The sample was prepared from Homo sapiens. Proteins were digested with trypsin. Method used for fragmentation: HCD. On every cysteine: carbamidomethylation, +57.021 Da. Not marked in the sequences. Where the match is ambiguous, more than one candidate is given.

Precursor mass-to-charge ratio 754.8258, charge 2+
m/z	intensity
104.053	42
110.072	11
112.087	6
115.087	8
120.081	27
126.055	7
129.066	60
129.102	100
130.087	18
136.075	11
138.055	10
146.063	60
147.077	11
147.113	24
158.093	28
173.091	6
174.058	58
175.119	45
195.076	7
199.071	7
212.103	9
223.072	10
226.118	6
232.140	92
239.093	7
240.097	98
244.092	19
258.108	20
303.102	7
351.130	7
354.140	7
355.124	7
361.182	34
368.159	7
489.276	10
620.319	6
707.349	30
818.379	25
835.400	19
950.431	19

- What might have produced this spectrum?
  [Acetyl]-MEQQDQSMKEGR (confident, 99%)

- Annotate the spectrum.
  104.053 = imm. M; 112.087 = imm. R-NH3; 146.063 = a1; 158.093 = y1-NH3; 174.058 = b1; 175.119 = y1; 232.140 = y2; 240.097 = int. EQ-H2O; 244.092 = int. QD; 258.108 = int. EQ; 303.102 = b2; 361.182 = y3; 489.276 = y4; 620.319 = y5; 707.349 = y6; 818.379 = y7-NH3; 835.400 = y7; 950.431 = y8

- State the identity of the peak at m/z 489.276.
  That's y4 at m/z 489.276, in other words the last 4 residues (KEGR), charge 1+.